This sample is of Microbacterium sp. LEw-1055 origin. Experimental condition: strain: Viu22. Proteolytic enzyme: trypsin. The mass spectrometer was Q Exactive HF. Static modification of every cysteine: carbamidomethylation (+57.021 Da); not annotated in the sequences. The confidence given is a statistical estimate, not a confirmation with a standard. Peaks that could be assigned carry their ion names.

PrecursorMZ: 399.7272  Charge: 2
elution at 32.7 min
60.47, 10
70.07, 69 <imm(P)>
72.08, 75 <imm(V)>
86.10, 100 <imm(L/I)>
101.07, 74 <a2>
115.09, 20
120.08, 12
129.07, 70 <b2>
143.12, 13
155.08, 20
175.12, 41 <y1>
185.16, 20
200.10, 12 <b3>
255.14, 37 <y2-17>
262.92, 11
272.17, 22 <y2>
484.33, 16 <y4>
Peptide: GAADIVPR
Est. probability: 95%
Not ruled out: none found
Chemical formula: C34H59N11O11
Monoisotopic mass: 797.4396 Da
Precursor mass error: +0.4 ppm
Explained intensity: 83%
Observed mass: 797.440 Da